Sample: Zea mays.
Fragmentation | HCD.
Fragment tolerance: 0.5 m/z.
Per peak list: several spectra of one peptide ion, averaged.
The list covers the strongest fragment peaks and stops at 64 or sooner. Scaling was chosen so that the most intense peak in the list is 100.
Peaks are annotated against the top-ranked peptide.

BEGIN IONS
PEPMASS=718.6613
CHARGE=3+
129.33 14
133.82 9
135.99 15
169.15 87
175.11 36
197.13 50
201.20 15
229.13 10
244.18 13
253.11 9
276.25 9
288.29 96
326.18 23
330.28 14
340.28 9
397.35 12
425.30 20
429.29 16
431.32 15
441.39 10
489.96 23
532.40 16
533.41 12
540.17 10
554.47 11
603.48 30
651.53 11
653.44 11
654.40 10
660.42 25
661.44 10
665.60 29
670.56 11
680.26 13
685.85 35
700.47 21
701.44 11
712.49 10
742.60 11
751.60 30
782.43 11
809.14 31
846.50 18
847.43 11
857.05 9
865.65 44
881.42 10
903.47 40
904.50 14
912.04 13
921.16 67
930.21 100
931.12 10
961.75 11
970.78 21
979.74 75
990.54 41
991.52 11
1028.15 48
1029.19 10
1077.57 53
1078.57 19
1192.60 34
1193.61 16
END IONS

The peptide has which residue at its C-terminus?
That is arginine (R).

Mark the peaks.
175.11	y1 +R
431.32	y3 +QQ
532.40	y4 +T
660.42	y5 +Q
846.50	y7 +GE
903.47	y8 +G
990.54	y9 +S
1192.60	y11 +DS
665.60	y12++ +H
751.60	y14++ +GD
809.14	y15++ +D
865.65	y16++ +L
930.21	y17++ +E
979.74	y18++ +V
1028.15	y19++ +P
685.85	y19+++
197.13	b2 +VP
425.30	b4 +VE
653.44	b6 +LD
169.15	a2
397.35	a4
1077.57	y10 or b10
661.44	y5 isotope
847.43	y7 isotope
904.50	y8 isotope
991.52	y9 isotope
1193.61	y11 isotope

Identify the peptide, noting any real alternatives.
VPVELDGDHDSSGGEQTQQR [99%]

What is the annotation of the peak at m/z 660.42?
The annotation at m/z 660.42 is y5, which stands for the last 5 residues (QTQQR), charge 1+.

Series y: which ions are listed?
y1, y3, y4, y5, y7, y8, y9, y11, y12, y14, y15, y16, y17, y18 and y19.

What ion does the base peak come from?
Ion: y17++. m/z: 930.21. Corresponds to the last 17 residues (ELDGDHDSSGGEQTQQR), charge 2+.